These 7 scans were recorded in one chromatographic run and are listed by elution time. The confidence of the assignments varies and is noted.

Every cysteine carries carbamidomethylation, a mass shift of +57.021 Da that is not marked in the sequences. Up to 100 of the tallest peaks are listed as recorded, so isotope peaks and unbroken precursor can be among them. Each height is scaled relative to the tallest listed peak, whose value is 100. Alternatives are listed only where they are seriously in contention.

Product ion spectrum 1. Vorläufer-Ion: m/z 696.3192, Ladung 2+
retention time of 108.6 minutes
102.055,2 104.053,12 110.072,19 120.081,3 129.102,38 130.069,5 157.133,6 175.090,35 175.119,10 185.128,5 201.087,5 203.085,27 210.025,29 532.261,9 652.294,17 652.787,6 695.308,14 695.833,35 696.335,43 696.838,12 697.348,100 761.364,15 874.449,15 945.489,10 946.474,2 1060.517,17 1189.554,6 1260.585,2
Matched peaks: 761.364 is y(6); 874.449 is y(7) +L; 945.489 is y(8) +A; 1060.517 is y(9) +D; 1189.554 is y(10) +E; 1260.585 is y(11) +A; 203.085 is b(2) +MA; 129.102 is y(1)-18; 175.090 is a(2); 157.133 is int. AL-28; 185.128 is int. AL; 201.087 is int. AE; 102.055 is imm. E; 104.053 is imm. M
Suggested sequence: MAEDALN[Deamidated]EQLEK
Conf.: weak, 60%
Other possibilities: MAEDALNEQ[Deamidated]LEK (very weak, 30%)
Too few site-determining ions to place the modification firmly.
Taxon: Pseudomonas putida

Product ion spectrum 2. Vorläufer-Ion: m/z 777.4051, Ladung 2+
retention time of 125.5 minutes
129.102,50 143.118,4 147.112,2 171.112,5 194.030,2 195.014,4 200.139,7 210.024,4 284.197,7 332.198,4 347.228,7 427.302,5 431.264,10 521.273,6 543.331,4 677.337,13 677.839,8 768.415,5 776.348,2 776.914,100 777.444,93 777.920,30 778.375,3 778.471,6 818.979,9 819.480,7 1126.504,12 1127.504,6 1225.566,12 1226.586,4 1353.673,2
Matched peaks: 147.112 is y(1) +K; 521.273 is y(4) +WST; 1126.504 is y(9); 1225.566 is y(10) +V; 1353.673 is y(11) +K; 677.337 is y(11)^2+; 200.139 is b(2) +AK; 427.302 is b(4) +KV; 129.102 is y(1)-18; 677.839 is y(11)^2+ 13C; 1127.504 is y(9) 13C
Suggested sequence: AKKVDLDFDWSTK via the M+1 peak
Conf.: strong, 90%
Mods: none; Taxon: Pseudomonas putida; Order not shown by the fragments: A1-K2, D5-D9, W10-T12

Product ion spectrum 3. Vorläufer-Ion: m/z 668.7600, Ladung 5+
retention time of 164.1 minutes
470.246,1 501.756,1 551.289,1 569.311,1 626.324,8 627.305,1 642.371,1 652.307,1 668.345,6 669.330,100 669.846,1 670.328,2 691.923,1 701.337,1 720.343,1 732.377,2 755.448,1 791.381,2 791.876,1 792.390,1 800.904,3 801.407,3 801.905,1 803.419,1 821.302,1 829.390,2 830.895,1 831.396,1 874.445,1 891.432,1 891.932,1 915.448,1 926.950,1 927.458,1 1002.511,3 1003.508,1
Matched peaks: 470.246 is y(4); 569.311 is y(5) +V; 732.377 is y(6) +Y; 803.419 is y(7) +A; 874.445 is y(8) +A; 1002.511 is y(10) +GA; 501.756 is y(10)^2+; 551.289 is y(11)^2+ +V; 830.895 is y(18)^2+; 755.448 is b(13)^2+; 831.396 is y(18)^2+ 13C; 1003.508 is y(10) 13C
Suggested sequence: IIARPDVKELFVQPASGDAGTAVGAAAYVSHAR via the M+2 peak
Conf.: strong, 90%
Mods: none; Taxon: Pseudomonas putida; Order not shown by the fragments: I1-Q13, P14-A15, S16-A22, G24-A25, S30-R33

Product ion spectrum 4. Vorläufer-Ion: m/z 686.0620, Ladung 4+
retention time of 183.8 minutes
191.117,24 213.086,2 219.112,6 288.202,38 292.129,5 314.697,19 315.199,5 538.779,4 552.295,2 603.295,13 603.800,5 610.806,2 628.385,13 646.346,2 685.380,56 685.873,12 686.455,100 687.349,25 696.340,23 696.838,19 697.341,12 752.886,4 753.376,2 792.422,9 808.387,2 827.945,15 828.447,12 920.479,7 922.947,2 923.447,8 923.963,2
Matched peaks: 288.202 is y(2) +LR; 792.422 is y(6); 920.479 is y(7) +Q; 610.806 is y(9)^2+ +YH; 219.112 is b(2) +AF; 191.117 is a(2); 213.086 is int. PD; 292.129 is int. YQ
Suggested sequence: AFYQLCQHMEPDYHQLEFDLR via the M+1 peak
Conf.: strong, 90%
Mods: only the fixed ones; Taxon: Pseudomonas putida; Order not shown by the fragments: A1-F2, Y3-D12, Y13-H14, L16-D19, L20-R21

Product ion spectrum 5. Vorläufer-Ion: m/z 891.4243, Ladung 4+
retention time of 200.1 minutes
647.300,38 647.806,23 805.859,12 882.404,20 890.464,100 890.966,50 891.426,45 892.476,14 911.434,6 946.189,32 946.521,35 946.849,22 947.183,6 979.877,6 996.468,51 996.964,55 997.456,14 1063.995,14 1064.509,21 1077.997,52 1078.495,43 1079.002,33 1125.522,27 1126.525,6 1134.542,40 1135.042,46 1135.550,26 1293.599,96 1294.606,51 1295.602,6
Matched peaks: 882.404 is y(6); 1125.522 is y(8) +GW; 1293.599 is y(10) +PA; 647.300 is y(10)^2+; 805.859 is b(15)^2+; 996.468 is b(19)^2+; 1077.997 is b(20)^2+ +Y; 1134.542 is b(21)^2+ +L; 647.806 is y(10)^2+ 13C; 996.964 is b(19)^2+ 13C; 1078.495 is b(20)^2+ 13C; 1079.002 is b(20)^2+ 13C2; 1126.525 is y(8) 13C; 1135.042 is b(21)^2+ 13C; 1135.550 is b(21)^2+ 13C2; 1294.606 is y(10) 13C; 1295.602 is y(10) 13C2
Suggested sequence: GVRPDMVTDQTSAHDPLNGYLPAGWTWEQYR via the M+2 peak
Conf.: weak, 60%

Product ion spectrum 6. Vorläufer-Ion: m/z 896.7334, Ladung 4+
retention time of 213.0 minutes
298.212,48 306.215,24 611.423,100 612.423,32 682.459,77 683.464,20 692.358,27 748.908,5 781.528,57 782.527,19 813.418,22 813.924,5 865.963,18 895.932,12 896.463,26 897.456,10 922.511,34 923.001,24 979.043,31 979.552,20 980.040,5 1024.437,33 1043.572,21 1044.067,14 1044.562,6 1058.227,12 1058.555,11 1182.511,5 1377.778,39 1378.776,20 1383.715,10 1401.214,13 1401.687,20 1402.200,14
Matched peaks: 611.423 is y(5); 306.215 is y(5)^2+; 682.459 is y(6) +A; 781.528 is y(7) +V; 1377.778 is y(13); 865.963 is y(16)^2+ +ESH; 922.511 is y(17)^2+ +L; 979.043 is y(18)^2+ +L; 1043.572 is y(19)^2+ +E; 298.212 is b(3) +ALL; 1383.715 is b(13); 692.358 is b(13)^2+; 748.908 is b(14)^2+ +L; 813.418 is b(15)^2+ +E; 1401.214 is b(26)^2+; 612.423 is y(5) 13C; 683.464 is y(6) 13C; 782.527 is y(7) 13C; 813.924 is b(15)^2+ 13C; 979.552 is y(18)^2+ 13C; 1044.067 is y(19)^2+ 13C; 1044.562 is y(19)^2+ 13C2; 1378.776 is y(13) 13C
Suggested sequence: ALLLNQDGKTEEALELLESHPAQNGEVAPILLR via the M+2 peak
Conf.: strong, 90%
Mods: none; Taxon: Pseudomonas putida; Order not shown by the fragments: A1-L3, L4-A13, E18-H20, P21-E26, P29-R33

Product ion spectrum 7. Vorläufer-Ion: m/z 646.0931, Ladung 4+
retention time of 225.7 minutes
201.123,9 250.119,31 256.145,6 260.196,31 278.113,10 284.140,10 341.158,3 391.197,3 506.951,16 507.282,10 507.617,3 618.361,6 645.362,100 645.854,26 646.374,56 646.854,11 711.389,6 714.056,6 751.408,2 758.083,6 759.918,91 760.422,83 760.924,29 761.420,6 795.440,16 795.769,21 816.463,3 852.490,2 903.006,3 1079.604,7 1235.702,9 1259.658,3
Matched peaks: 260.196 is y(2) +LK; 1079.604 is y(9); 1235.702 is y(11) +GV; 618.361 is y(11)^2+; 711.389 is y(12)^2+ +W; 759.918 is y(13)^2+ +P; 506.951 is y(13)^3+; 816.463 is y(14)^2+ +L; 278.113 is b(2) +NY; 391.197 is b(3) +L; 751.408 is y(13)-17^2+; 250.119 is a(2); 256.145 is int. PW-28; 284.140 is int. PW; 341.158 is int. PWG; 507.282 is y(13)^3+ 13C; 507.617 is y(13)^3+ 13C2; 760.422 is y(13)^2+ 13C; 760.924 is y(13)^2+ 13C2; 761.420 is y(13)^2+ 13C3
Suggested sequence: NYLEWATALPWGVYGKDKLDLK via the M+1 peak
Conf.: strong, 90%
Mods: none; Taxon: Pseudomonas putida; Order not shown by the fragments: N1-Y2, E4-A8, G12-V13, Y14-D20, L21-K22

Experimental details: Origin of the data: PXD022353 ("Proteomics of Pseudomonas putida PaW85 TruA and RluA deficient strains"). The biological material was derived from Pseudomonas putida KT2440. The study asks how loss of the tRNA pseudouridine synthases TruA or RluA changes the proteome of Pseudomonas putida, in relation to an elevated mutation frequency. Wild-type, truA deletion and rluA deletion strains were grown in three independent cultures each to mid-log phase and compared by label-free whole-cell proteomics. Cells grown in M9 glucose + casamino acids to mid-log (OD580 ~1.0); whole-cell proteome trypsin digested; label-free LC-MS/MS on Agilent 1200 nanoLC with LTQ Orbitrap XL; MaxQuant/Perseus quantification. Conditions of this sample: strain: PaW85 (KT2440 isogenic); material: whole cells; genotype: rluA deletion; medium: M9 glucose + casamino acids; time: mid-log phase. Digestion enzyme: trypsin. Measured on LTQ Orbitrap XL.